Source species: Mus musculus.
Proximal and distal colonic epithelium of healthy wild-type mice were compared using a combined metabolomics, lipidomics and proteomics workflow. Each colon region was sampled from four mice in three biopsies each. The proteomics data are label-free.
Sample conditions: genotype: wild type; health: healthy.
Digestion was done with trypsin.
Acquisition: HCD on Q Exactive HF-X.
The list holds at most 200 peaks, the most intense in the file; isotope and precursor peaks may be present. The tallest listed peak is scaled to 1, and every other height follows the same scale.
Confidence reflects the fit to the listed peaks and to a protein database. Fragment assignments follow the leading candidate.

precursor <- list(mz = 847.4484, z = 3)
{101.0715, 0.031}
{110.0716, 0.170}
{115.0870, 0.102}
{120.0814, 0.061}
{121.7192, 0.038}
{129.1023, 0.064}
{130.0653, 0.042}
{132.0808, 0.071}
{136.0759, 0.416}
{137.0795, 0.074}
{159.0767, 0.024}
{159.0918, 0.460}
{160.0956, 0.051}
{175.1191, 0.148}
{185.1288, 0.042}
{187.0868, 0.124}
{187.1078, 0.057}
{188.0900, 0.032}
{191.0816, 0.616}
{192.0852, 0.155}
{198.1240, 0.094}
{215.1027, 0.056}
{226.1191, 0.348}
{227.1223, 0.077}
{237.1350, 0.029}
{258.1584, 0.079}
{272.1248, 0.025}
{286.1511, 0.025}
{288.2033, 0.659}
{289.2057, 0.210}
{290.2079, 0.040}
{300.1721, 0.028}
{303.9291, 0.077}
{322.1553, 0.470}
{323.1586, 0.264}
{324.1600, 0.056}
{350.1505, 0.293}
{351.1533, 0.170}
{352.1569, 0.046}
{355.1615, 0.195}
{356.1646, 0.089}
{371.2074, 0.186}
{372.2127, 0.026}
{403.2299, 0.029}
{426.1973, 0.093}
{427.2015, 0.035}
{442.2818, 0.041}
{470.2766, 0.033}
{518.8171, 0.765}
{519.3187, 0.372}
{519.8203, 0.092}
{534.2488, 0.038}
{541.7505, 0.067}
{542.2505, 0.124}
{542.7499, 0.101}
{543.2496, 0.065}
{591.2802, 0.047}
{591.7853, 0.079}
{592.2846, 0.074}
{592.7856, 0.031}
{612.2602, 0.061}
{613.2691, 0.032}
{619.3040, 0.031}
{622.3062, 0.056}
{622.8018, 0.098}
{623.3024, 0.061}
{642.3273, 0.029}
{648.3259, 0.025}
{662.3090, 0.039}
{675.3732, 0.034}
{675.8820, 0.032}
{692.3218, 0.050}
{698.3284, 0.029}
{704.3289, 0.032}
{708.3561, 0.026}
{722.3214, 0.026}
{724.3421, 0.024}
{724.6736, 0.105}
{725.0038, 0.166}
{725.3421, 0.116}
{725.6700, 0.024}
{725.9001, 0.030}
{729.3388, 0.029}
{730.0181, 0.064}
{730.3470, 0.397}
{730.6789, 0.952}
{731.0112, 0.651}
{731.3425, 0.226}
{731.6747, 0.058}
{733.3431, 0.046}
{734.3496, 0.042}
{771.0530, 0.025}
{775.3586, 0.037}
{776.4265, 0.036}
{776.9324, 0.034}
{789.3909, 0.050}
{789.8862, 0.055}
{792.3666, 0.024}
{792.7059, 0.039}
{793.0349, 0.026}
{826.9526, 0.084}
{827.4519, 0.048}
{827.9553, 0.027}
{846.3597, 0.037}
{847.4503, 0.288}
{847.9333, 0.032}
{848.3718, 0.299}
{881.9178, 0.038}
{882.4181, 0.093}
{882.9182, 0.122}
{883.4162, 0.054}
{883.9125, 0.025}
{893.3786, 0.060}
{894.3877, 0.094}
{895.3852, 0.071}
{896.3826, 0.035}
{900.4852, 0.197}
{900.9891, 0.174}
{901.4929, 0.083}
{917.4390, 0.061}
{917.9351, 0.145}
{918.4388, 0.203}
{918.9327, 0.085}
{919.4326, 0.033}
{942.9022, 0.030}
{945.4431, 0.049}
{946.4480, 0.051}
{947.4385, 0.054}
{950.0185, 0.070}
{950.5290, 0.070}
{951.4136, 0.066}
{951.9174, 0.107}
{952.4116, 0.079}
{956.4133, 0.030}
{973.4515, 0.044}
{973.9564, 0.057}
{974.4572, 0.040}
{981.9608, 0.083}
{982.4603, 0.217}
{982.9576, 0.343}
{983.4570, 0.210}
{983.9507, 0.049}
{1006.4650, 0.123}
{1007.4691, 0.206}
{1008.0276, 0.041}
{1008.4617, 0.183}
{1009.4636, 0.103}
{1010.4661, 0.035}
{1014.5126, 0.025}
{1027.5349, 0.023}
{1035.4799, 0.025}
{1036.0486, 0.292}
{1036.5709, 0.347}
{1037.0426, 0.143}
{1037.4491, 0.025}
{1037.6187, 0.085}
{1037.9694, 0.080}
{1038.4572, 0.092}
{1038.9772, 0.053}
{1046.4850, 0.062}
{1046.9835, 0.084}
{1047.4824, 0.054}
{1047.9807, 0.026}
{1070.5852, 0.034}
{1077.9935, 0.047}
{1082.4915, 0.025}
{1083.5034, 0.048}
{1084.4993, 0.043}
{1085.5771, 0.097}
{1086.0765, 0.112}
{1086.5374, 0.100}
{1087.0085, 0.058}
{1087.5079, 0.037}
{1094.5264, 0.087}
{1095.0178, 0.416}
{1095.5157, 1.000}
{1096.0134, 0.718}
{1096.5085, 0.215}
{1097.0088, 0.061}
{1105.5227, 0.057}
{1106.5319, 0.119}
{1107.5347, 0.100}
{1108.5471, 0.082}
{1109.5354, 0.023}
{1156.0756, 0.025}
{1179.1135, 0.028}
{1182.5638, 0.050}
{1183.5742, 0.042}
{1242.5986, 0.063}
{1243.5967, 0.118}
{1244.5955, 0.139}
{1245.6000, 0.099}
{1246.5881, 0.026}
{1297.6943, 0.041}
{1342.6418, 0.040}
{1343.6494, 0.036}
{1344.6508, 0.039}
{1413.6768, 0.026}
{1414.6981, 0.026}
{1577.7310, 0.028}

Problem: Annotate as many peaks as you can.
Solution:
518.8171,y9^2
288.2033,y2
159.0918,immonium W
519.3187,y9^2 iso1
1036.0486,y19^2
847.4503,precursor^3
289.2057,y2 iso1
900.4852,y16^2
371.2074,b3
900.9891,y16^2 iso1
175.1191,y1
1086.0765,y20^2 iso1
1085.5771,y20^2
519.8203,y9^2 iso2
826.9526,y15^2
901.4929,y16^2 iso2
950.0185,y17^2
120.0814,immonium F
160.0956,immonium W iso1
827.4519,y15^2 iso1
185.1288,b2
442.2818,a4
290.2079,y2 iso2
776.4265,y14^2
675.3732,y12^2
776.9324,y14^2 iso1
470.2766,b4
725.9001,y13^2
642.3273,b6
827.9553,y15^2 iso2
372.2127,b3 iso1
272.1248,int(VGD)
1027.5349,y19-17^2

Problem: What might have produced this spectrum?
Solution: LAWVGDVFTTTPTDPRPLTSPLR
Conf.: 90%
Probable second peptide in the scan: YWPQEAGEYAVHVLC[Carbamidomethyl]NSEDIR (3+, m/z 846.06): b2 350.1505, y3 403.2299, y5 619.3040, y6 733.3431, y7 893.3786, y8 1006.4650, y10 1242.5986